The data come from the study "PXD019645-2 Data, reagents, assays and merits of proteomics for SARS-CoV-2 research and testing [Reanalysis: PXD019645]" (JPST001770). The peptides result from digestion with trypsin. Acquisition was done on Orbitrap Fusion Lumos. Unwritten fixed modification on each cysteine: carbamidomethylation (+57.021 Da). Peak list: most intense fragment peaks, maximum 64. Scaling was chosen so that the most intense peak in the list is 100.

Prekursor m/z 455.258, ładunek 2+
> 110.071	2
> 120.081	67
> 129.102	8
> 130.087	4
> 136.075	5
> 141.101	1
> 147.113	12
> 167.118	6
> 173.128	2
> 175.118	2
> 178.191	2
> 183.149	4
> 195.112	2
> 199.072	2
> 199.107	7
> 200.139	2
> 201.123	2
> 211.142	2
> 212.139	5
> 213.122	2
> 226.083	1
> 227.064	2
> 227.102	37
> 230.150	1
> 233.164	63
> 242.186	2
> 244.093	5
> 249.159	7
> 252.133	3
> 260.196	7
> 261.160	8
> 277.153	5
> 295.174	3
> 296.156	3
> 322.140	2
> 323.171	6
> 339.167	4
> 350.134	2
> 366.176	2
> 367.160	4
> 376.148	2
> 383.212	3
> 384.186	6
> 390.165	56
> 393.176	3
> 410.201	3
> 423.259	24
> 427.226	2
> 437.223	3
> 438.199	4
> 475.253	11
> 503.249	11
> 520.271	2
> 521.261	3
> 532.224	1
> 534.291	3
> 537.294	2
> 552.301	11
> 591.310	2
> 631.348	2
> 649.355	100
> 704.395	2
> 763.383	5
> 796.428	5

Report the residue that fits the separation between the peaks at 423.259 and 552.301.
Here the gap is 129.042, a match for glutamate (E) with its residue mass of 129.043.

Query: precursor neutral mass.
The neutral mass is 908.501 Da, from (m/z − 1.00728) × 2.

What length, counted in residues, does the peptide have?
A total of 7 residues.

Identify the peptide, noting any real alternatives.
LFPEYLK
Assignment confidence: 99%
Other possibilities: none

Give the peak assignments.
ion	m/z
y1	147.113
y2	260.196
y3	423.259
y4	552.301
y5	649.355
y6	796.428
b2	261.160
y1-H2O	129.102
y1-NH3	130.087
y2-H2O	242.186
y4-H2O	534.291
y5-H2O	631.348
a2	233.164
internal PE-CO	199.107
internal PE	227.102
internal YL-CO	249.159
internal YL	277.153
internal PEY	390.165
internal PEYL	503.249
imm. F	120.081
imm. Y	136.075

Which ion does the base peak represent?
m/z 649.355 is due to y5, that is, the last 5 residues (PEYLK), charge 1+.